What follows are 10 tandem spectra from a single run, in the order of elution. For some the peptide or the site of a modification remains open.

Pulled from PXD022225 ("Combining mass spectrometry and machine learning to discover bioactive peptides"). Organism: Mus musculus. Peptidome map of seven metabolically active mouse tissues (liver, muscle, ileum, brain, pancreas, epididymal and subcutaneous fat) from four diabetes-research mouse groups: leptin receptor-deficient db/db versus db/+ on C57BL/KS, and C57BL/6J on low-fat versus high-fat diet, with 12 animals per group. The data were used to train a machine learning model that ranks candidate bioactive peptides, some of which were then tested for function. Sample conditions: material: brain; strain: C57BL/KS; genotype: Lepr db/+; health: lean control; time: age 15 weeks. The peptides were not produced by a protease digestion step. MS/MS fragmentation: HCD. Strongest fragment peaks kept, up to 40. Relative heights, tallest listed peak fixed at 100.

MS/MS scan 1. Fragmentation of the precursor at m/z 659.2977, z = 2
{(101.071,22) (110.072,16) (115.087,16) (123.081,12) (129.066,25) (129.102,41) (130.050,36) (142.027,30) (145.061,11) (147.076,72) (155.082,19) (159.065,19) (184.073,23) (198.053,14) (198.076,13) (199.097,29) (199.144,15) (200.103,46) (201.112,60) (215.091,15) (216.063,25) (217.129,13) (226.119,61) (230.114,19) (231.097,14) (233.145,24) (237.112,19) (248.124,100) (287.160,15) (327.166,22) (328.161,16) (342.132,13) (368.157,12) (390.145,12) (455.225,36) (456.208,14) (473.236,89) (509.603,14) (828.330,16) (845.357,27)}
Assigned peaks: 147.076: y1 +Q, 248.124: y2 +T, 473.236: y4 +PQ, 129.066: b2 +GA, 200.103: b3 +A, 328.161: b4 +Q, 845.357: b9, 130.050: y1-NH3, 230.114: y2-H2O, 231.097: y2-NH3, 455.225: y4-H2O, 456.208: y4-NH3, 368.157: b5-NH3, 828.330: b9-NH3, 101.071: a2, 226.119: int QP, 327.166: int PQT, 390.145: int M(ox)NQ
Putative peptide: GAAQGAM(ox)NQPQTQ
Certainty: secure, 99%
Next best: none
Chemical formula: C51H84N18O21S | Theoretical neutral mass: 1316.5779 Da | Precursor mass error: +2.2 ppm | Protein match: Secretory carrier-associated membrane protein 5 (Scamp5, Q9JKD3) | Residues: 210-222 | Precursor neutral mass: 1316.581 Da

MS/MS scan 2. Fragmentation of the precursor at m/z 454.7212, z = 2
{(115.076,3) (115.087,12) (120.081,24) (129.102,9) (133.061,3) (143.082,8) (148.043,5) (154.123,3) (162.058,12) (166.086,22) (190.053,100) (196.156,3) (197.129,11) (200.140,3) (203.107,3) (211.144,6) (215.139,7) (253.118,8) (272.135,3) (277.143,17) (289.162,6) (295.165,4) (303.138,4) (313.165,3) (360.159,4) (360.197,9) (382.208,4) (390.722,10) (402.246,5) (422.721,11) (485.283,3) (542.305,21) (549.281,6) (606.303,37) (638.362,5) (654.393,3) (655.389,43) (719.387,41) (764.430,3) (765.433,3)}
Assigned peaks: 549.281: y5, 719.387: y7 +VA, 360.197: y7++, 190.053: b1 +(ac)-M(ox), 360.159: b3 +VA, 162.058: a1, 422.721: precursor-CH4SO++
Putative peptide: (ac)-M(ox)VAGTRCL
Certainty: favoured, 65%
Next best: none
Precursor neutral mass: 907.428 Da

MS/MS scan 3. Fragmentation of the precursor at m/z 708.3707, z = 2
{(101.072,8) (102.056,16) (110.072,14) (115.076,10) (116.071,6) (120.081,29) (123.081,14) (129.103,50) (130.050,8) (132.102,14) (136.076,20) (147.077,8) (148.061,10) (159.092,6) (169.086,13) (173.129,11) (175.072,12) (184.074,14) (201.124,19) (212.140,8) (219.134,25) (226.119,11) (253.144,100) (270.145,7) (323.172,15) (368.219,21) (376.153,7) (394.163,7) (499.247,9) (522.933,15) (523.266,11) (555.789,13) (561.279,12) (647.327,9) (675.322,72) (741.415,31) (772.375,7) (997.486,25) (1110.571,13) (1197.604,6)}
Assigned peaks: 132.102: y1 +L, 219.134: y2 +S, 741.415: y7, 561.279: b4, 675.322: b5 +N, 772.375: b6 +P, 997.486: b8 +PQ, 499.247: b8++, 1110.571: b9 +L, 555.789: b9++, 1197.604: b10 +S, 201.124: y2-H2O, 647.327: a5, 323.172: int PPQ, 101.072: immonium Q, 102.056: immonium E, 120.081: immonium F
Putative peptide: REFQNPPQLSSL
Certainty: secure, 99%
Next best: none
Chemical formula: C62H98N18O20 | Theoretical neutral mass: 1414.7205 Da | Precursor mass error: +4.5 ppm | Protein match: Autophagy-related protein 13 (Atg13, Q91YI1) | Residues: 467-478 | Precursor neutral mass: 1414.727 Da

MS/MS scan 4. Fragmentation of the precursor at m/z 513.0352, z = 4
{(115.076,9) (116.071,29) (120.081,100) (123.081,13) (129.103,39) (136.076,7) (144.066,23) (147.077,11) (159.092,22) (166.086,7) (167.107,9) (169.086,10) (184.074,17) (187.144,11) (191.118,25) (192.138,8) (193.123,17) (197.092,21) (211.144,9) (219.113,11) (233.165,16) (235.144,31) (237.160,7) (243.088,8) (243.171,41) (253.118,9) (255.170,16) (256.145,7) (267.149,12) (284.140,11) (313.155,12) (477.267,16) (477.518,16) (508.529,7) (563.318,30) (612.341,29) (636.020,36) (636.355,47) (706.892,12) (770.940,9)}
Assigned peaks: 147.077: y2 +AG, 477.267: y5 +KTT, 706.892: y12++, 770.940: y13++ +K, 563.318: y14+++ +F, 612.341: y15+++ +F, 636.020: y16+++ +A, 144.066: b1 +(ac)-T, 197.092: b2-H2O, 116.071: a1, 508.529: precursor-H2O++++, 191.118: int AF-CO, 219.113: int AF, 120.081: immonium F, 159.092: immonium W, 636.355: y16+++ 13C
Putative peptide: (ac)-TAFFKTLRNHWKKTTAG
Certainty: probable, 90%
Next best: none
Chemical formula: C95H145N27O24 | Theoretical neutral mass: 2048.0956 Da | Precursor mass error: +7.9 ppm | Protein match: Acylglycerol kinase, mitochondrial (Agk, Q9ESW4) | Residues: 2-18 | Precursor neutral mass: 2048.112 Da

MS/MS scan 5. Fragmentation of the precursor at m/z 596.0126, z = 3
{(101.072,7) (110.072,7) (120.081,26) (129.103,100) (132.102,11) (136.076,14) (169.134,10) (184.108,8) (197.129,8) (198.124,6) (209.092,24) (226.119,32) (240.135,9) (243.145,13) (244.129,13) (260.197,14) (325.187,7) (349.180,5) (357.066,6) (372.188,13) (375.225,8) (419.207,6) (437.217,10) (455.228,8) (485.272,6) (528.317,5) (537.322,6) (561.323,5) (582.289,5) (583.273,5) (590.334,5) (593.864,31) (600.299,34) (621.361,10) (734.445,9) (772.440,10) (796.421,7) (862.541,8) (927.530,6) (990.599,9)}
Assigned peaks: 132.102: y1 +I, 260.197: y2 +K, 375.225: y3 +D, 621.361: y5 +FV, 734.445: y6 +L, 862.541: y7 +K, 990.599: y8 +Q, 593.864: y10++ +PV, 772.440: y13++ +ELD, 243.145: b2 +NK, 372.188: b3 +E, 485.272: b4 +L, 600.299: b5 +D, 349.180: b6++ +P, 796.421: b7 +V, 226.119: b2-NH3, 582.289: b5-H2O, 583.273: b5-NH3, 590.334: precursor-NH3+++, 169.134: int PV-CO, 197.129: int PV, 244.129: int DK, 325.187: int PVQ, 101.072: immonium Q, 120.081: immonium F
Putative peptide: NKELDPVQKLFVDKI
Certainty: secure, 99%
Next best: none
Chemical formula: C82H136N20O24 | Theoretical neutral mass: 1785.0036 Da | Precursor mass error: +6.9 ppm | Precursor neutral mass: 1785.016 Da

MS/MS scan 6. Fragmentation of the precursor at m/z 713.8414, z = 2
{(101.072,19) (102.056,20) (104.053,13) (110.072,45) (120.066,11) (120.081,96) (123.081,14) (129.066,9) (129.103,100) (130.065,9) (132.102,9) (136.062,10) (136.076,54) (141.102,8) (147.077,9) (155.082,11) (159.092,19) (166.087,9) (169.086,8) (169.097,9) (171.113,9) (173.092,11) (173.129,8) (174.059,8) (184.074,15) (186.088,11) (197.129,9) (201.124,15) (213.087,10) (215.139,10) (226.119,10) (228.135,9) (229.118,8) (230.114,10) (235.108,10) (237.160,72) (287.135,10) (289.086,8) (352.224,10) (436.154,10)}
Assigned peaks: 120.066: y1 +T, 174.059: b1 +(ac)-M, 289.086: b2 +D, 436.154: b3 +F, 102.056: y1-H2O, 173.092: y2-H2O, 230.114: y3-H2O, 287.135: y4-H2O, 186.088: int GGA, 228.135: int LGG, 101.072: immonium Q, 104.053: immonium M, 120.081: immonium F
Putative peptide: (ac)-MDFVM(ox)KQALGGAT
Certainty: probable, 90%
Next best: none
Chemical formula: C61H99N15O20S2 | Theoretical neutral mass: 1425.6632 Da | Precursor mass error: +3.5 ppm | Protein match: Complexin-2 (Cplx2, P84086) | Residues: 1-13 | Precursor neutral mass: 1425.668 Da

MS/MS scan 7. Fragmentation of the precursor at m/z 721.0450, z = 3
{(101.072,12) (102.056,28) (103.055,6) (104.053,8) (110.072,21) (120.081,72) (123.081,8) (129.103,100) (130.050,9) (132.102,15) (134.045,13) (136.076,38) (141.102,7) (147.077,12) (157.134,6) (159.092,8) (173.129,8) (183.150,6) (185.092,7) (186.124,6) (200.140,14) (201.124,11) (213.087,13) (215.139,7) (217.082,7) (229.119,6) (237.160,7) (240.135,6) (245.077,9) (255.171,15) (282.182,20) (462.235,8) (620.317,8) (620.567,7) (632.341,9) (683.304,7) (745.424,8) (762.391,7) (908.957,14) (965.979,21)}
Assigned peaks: 132.102: y1 +L, 200.140: b2 +AK, 462.235: b4 +FD, 632.341: b6 +GI, 745.424: b7 +L, 908.957: b17++, 965.979: b18++ +N, 104.053: immonium M, 110.072: immonium H, 120.081: immonium F, 136.076: immonium Y
Putative peptide: AKFDGILGM(ox)GYPHISVNNVL
Certainty: probable, 90%
Next best: none
Chemical formula: C98H153N25O28S | Theoretical neutral mass: 2160.1038 Da | Precursor mass error: +4.4 ppm | Precursor neutral mass: 2160.113 Da

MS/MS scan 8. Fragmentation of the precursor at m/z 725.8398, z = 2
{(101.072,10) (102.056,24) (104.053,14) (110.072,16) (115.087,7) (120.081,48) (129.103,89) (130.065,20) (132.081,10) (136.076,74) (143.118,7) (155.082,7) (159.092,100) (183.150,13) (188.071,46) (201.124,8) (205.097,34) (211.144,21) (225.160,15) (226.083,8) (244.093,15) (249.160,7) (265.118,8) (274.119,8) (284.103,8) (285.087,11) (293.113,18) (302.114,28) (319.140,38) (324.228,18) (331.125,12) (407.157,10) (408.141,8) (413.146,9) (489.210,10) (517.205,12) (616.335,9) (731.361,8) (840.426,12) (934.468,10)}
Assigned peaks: 205.097: y1 +W, 319.140: y2 +N, 934.468: y7, 274.119: b2 +WS, 517.205: b5 +DGA, 840.426: b8 +PLL, 302.114: y2-NH3, 489.210: a5, 244.093: int DGA, 324.228: int PLL, 331.125: int SDGA, 407.157: int YEN, 616.335: int PLLYE, 102.056: immonium E, 136.076: immonium Y, 159.092: immonium W
Putative peptide: WSDGAPLLYENW
Certainty: probable, 90%
Next best: none
Chemical formula: C69H91N15O20 | Theoretical neutral mass: 1449.6565 Da | Precursor mass error: +5.9 ppm | Protein match: Brevican core protein (Bcan, Q61361) | Residues: 734-745 | Precursor neutral mass: 1449.665 Da

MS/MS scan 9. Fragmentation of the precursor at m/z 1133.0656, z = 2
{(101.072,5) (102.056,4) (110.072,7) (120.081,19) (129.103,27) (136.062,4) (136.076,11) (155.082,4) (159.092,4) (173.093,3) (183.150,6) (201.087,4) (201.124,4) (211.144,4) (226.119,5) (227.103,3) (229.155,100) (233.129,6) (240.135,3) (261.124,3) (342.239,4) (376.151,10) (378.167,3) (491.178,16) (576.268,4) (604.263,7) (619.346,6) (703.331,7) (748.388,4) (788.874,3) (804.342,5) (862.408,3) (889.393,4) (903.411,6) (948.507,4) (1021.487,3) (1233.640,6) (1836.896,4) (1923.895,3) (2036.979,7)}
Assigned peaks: 229.155: y2 +PL, 342.239: y3 +I, 201.087: b2 +AE, 804.342: b7, 903.411: b8 +V, 1923.895: b17, 2036.979: b18 +I, 211.144: y2-H2O, 173.093: a2, 201.124: int TV, 227.103: int EP, 233.129: int PY-CO, 261.124: int PY, 376.151: int PYD, 378.167: int TEF, 491.178: int PYDD, 604.263: int PYDDI, 703.331: int PYDDIV, 102.056: immonium E, 120.081: immonium F, 136.076: immonium Y
Putative peptide: AEPYDDIVGETVEKTEFIPL
Certainty: probable, 90%
Next best: none
Chemical formula: C103H157N21O36 | Theoretical neutral mass: 2264.1100 Da | Precursor mass error: +2.9 ppm | Protein match: Microtubule-associated protein 4 (Map4, P27546) | Residues: 31-50 | Precursor neutral mass: 2264.117 Da

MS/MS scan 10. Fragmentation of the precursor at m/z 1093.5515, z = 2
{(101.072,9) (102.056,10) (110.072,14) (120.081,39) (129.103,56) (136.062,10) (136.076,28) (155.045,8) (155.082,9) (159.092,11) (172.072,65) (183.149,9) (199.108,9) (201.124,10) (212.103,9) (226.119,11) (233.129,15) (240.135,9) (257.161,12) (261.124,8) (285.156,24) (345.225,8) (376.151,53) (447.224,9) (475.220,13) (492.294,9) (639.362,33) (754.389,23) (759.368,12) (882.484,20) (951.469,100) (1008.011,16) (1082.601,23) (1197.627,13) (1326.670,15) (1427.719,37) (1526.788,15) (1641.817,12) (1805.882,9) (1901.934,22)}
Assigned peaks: 345.225: y3 +RGL, 492.294: y4 +F, 639.362: y5 +F, 754.389: y6 +D, 882.484: y7 +K, 1082.601: y9 +SI, 1197.627: y10 +D, 1326.670: y11 +E, 1427.719: y12 +T, 1526.788: y13 +V, 1641.817: y14 +D, 1901.934: y16 +PY, 951.469: y16++, 1008.011: y17++ +L, 172.072: b2 +GN, 285.156: b3 +L, 759.368: b7, 155.045: b2-NH3, 257.161: a3, 201.124: int VT, 233.129: int PY-CO, 261.124: int PY, 376.151: int PYD, 475.220: int PYDV, 102.056: immonium E, 120.081: immonium F, 136.076: immonium Y
Putative peptide: GNLPYDVTEDSIKDFFRGL
Certainty: secure, 99%
Next best: none
Chemical formula: C99H148N24O32 | Theoretical neutral mass: 2185.0691 Da | Precursor mass error: +8.8 ppm | Protein match: Eukaryotic translation initiation factor 4B (Eif4b, Q8BGD9) | Residues: 101-119 | Precursor neutral mass: 2185.088 Da